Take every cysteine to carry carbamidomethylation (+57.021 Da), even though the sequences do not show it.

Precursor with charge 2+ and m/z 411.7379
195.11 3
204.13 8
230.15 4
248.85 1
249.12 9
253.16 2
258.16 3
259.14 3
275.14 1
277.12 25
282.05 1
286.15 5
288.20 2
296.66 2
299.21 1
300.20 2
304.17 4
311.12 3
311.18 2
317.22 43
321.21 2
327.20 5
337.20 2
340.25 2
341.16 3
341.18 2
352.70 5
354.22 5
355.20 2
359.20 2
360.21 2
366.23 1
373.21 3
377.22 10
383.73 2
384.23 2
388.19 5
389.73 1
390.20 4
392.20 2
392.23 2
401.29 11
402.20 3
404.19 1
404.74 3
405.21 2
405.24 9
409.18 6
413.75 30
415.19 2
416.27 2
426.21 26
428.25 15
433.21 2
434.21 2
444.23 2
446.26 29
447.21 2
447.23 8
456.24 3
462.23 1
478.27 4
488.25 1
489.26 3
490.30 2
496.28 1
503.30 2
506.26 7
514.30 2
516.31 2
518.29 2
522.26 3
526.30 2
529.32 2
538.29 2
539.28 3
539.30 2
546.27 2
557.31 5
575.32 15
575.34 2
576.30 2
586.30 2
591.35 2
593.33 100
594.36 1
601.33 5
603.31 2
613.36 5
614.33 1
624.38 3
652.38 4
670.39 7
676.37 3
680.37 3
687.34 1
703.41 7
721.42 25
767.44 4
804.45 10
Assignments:
- y2, 204.13
- b2, 230.15
- int FE-CO, 249.12
- int FE, 277.12
- y3-H2O, 299.21
- y3, 317.22
- y6-NH3++, 352.70
- b3, 377.22
- int KFE, 405.21
- y4-H2O, 428.25
- y4, 446.26
- a4, 478.27
- b4-H2O, 488.25
- b4, 506.26
- y5-H2O, 575.32
- y5-NH3, 576.30
- y5, 593.33
- b5-H2O, 601.33
- b6, 676.37
- y6-H2O, 703.41
- y6, 721.42
Ranked matches:
1. TKFELGK: near certain
Formula: C38H63N9O11
Precursor mass error: -4.2 ppm
Matched intensity: 54%
Backbone bonds with an ion: 6 of 6
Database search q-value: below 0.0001
Neutral mass: 821.461 Da
Residues the ladder does not order: none

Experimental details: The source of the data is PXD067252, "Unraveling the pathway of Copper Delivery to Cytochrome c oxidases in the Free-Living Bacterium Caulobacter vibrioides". This sample is of Caulobacter vibrioides NA1000 origin. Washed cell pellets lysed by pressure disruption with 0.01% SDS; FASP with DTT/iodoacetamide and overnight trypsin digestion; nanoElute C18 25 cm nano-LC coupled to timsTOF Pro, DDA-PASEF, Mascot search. Sample conditions: strain: NA1000; material: whole cells. The proteins were cleaved with trypsin. MS instrument: timsTOF Pro.